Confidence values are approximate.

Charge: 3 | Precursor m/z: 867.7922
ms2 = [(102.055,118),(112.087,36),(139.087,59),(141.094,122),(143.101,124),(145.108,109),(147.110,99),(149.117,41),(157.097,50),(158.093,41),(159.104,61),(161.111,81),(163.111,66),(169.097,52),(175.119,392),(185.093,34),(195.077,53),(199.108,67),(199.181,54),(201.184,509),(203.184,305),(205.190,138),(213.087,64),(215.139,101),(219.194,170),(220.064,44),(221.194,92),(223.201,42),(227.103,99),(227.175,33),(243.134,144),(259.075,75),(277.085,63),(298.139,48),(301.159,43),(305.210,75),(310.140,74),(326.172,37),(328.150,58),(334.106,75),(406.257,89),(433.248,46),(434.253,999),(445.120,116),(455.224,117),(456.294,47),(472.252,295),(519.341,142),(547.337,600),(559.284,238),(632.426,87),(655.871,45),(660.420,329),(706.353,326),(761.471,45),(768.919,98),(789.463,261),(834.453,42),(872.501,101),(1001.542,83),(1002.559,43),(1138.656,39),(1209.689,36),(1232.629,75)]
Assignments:
| m/z | ion |
|---|---|
| 175.119 | y1 +R |
| 472.252 | y4 +PAE |
| 559.284 | y5 +S |
| 706.353 | y6 +F |
| 1138.656 | y7 +K(+304.21) |
| 1209.689 | y8 +A |
| 655.871 | y9^2 +T |
| 768.919 | y11^2 +PE |
| 434.253 | b1 +(+304.21)-E |
| 547.337 | b2 +L |
| 660.420 | b3 +L |
| 789.463 | b4 +E |
| 158.093 | y1-NH3 |
| 455.224 | y4-NH3 |
| 872.501 | b5-CH4SO |
| 1001.542 | b6-CH4SO |
| 406.257 | a1 |
| 519.341 | a2 |
| 632.426 | a3 |
| 761.471 | a4 |
| 157.097 | internal-SP-CO |
| 169.097 | internal-PA |
| 185.093 | internal-SP |
| 199.108 | internal-EP-CO |
| 199.181 | internal-LL-CO |
| 215.139 | internal-LE-CO |
| 227.103 | internal-EP |
| 227.175 | internal-LL |
| 243.134 | internal-LE |
| 259.075 | internal-EM(+15.99)-H2O |
| 277.085 | internal-EM(+15.99) |
| 298.139 | internal-PAE |
| 310.140 | internal-PET-H2O |
| 328.150 | internal-PET |
| 102.055 | immonium E |
| 112.087 | immonium R-NH3 |
| 305.210 | whole tag |
| 1002.559 | b6-CH4SO 13C |
Top candidate: (+304.21)-ELLEM(+15.99)EPETAK(+304.21)FSPAER
Estimated confidence: firm, 99%
Elemental formula: C100[13C]14H185N27[15N]2O37S
Theoretical neutral mass: 2600.3617 Da
Mass error: -2.7 ppm
Intensity explained: 68%
Cleavages seen: 12 of 16
Precursor neutral mass: 2600.355 Da

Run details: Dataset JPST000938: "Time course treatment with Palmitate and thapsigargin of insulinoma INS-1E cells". Taxon: Rattus rattus. Digestion protease: trypsin. MS2 spectra: HCD, acquired on LTQ Orbitrap Velos.